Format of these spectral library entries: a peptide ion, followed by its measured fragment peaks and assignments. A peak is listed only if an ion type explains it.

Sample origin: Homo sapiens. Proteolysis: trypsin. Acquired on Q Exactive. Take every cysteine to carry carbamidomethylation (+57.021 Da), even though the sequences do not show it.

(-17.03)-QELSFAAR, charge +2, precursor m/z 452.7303
[120.0814,102] [F immonium], [173.1286,40] [internal LS-28], [175.1197,90] [y1]
[183.1132,42] [internal LS-18], [201.1232,30] [internal LS], [213.0873,19] [a2]
[219.1130,16] [internal FA], [229.1298,18] [y2-17], [241.0824,22] [b2]
[246.1562,51] [y2], [300.1664,38] [y3-17], [317.1941,301] [y3]
[423.1910,79] [b4-18], [441.1971,52] [b4], [464.2619,608] [y4]
[551.2954,1000] [y5], [664.3806,198] [y6]
Confidence: very high

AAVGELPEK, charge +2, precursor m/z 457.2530
[147.1130,16] [y1], [227.1026,45] [internal PE], [258.1458,18] [y2-18]
[276.1568,17] [y2], [286.1402,39] [internal VGE], [300.1570,18] [internal GEL]
[355.1988,30] [y3-18], [373.2084,500] [y3], [486.2920,215] [y4]
[615.3337,72] [y5], [672.3562,1000] [y6], [771.4246,479] [y7]
Confidence: very high

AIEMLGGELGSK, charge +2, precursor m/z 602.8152
[129.1026,22] [y1-18], [147.1129,14] [y1], [157.1338,125] [a2]
[185.1287,94] [b2], [215.1391,24] [internal IE-28], [233.0958,19] [internal EM-28]
[234.1452,21] [y2], [243.1333,26] [internal IE], [244.0928,22] [internal GGE]
[261.0905,18] [internal EM], [291.1664,68] [y3], [314.1713,132] [b3]
[357.1754,37] [internal LGGE], [374.1751,27] [internal IEM], [404.2510,136] [y4]
[445.2127,42] [b4], [590.3152,168] [y6], [647.3365,1000] [y7]
[742.4118,242] [y8-18], [760.4211,682] [y8], [891.4614,598] [y9]
[1002.4934,309] [y10-18], [1020.5018,753] [y10]
Confidence: very high